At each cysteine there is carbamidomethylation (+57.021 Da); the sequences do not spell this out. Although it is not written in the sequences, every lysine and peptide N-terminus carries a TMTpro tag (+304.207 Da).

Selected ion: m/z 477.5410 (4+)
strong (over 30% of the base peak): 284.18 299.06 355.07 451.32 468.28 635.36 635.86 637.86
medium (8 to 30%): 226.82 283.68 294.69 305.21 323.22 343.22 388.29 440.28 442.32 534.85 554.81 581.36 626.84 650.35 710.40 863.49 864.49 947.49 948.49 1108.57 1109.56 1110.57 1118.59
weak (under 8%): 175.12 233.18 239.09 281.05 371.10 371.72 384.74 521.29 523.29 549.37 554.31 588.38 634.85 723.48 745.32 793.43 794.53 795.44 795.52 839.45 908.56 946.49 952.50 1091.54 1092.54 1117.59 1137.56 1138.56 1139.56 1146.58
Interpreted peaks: intact tag 305.21; a1 440.28; y2++ 442.32; y1 451.32; b1 468.28; y4++ 534.85; b2 581.36; b3 710.40; b4 839.45
Candidate: YLEENAKK (99%)
Mods: only the fixed ones
Calculated mass: 1906.1345 Da
Precursor error: +0.2 ppm
Backbone bonds with an ion: 6 of 7
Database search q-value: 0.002

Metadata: Proteolysis was carried out with trypsin. What were the spectra measured on? Orbitrap Fusion Lumos.